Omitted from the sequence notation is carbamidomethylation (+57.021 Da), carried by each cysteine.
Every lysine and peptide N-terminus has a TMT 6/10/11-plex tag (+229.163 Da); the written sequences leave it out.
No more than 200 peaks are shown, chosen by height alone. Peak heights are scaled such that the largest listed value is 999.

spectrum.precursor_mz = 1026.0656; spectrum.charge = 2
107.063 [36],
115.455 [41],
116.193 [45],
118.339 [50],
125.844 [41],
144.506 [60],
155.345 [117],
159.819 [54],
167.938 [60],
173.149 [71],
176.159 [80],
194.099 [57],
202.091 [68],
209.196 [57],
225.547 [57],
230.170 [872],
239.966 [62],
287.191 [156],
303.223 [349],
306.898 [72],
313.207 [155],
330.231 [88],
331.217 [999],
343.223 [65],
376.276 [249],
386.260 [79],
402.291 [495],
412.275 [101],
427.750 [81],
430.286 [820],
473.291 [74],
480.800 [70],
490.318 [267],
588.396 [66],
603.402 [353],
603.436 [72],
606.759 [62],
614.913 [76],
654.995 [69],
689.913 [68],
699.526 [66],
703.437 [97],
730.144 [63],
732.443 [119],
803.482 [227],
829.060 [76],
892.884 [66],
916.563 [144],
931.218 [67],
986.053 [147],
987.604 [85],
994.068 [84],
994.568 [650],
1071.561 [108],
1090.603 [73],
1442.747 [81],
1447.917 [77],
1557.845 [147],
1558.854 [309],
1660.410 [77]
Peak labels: 376.276 y1; 490.318 y2; 603.402 y3; 732.443 y4; 803.482 y5; 916.563 y6; 987.604 y7; 331.217 b1; 430.286 b2; 473.291 y2-NH3; 1557.845 y12-CH4SO; 412.275 b2-H2O; 1071.561 b8-CH4SO; 303.223 a1; 402.291 a2; 994.068 prec-CH4SO^2+; 230.170 intact tag
Best candidate: TVPM[Oxidation]FNEALAELNK 0.99
Elemental formula: C86[13C]8H153N19[15N]2O27S | Calculated mass: 2050.1175 Da | Bonds covered: 9 of 13

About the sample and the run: The digesting enzyme was trypsin. Mass spectrometer: Orbitrap Fusion Lumos.